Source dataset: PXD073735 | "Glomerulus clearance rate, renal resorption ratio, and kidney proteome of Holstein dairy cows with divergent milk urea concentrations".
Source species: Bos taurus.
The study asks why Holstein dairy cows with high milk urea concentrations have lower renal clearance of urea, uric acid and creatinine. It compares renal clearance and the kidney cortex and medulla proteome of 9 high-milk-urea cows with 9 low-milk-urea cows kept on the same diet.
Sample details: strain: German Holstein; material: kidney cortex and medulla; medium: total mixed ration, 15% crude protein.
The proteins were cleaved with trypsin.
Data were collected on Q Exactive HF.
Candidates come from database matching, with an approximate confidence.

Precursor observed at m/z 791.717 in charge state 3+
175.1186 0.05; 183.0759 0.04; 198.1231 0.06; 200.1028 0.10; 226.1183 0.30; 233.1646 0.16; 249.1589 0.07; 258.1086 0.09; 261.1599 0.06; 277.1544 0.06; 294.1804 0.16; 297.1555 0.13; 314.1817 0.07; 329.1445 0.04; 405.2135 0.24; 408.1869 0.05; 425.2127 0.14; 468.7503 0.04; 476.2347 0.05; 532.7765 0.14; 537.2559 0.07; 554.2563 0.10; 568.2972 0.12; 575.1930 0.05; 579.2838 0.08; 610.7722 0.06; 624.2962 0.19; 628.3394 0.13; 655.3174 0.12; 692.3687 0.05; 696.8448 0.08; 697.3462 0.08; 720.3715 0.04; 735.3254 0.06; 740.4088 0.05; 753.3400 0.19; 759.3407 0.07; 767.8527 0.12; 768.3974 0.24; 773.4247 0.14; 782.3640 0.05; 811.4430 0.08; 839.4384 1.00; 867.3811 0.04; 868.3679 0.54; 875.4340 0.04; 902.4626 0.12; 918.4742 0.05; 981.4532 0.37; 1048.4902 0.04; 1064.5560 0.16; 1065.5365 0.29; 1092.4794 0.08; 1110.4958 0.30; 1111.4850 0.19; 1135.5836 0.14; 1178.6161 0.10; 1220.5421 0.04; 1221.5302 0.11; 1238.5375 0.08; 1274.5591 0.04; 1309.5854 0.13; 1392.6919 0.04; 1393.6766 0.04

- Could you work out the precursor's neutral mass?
  2372.129 Da, the result of (m/z minus 1.00728) times 3.

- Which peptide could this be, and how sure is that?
  FLQEHLAPQAQEIDQ[Deamidated]SNEFK [98%]

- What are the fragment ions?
  b7 at 839.4384, y7 at 868.3679, y8 at 981.4532, y9 at 1110.4958, int PQ at 226.1183, b6 at 768.3974, y3-H2O at 405.2135, y5 at 624.2962, y6 at 753.3400, a2 at 233.1646, y2 at 294.1804, b9 at 1064.5560, int PQAQ at 425.2127, b9 2+ at 532.7765, b10 at 1135.5836, y11 at 1309.5854, int APQ at 297.1555, b5 at 655.3174, b10 2+ at 568.2972, y13 2+ at 767.8527, y10-NH3 at 1221.5302, int QA at 200.1028, int PQAQE at 554.2563, int QE at 258.1086, y9-H2O at 1092.4794, y10 at 1238.5375, a7 at 811.4430, b12 2+ iso1 at 697.3462, b12 2+ at 696.8448, y13-NH3 2+ at 759.3407, y10-H2O 2+ at 610.7722, b2 at 261.1599, int PQ-CO at 198.1231, y6-H2O at 735.3254, y2-NH3 at 277.1544, a6 at 740.4088, b8-H2O at 918.4742, b8 2+ at 468.7503, y18-NH3 2+ at 1048.4902, b12 at 1392.6919, b15 2+ at 875.4340, y10-H2O at 1220.5421, int AQE at 329.1445

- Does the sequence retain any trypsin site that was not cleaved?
  The peptide contains none.

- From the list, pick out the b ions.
  b2, b5, b6, b7, b8, b9, b10, b12 and b15.

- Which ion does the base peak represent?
  It is b7 at m/z 839.4384: the first 7 residues (FLQEHLA), charge 1+.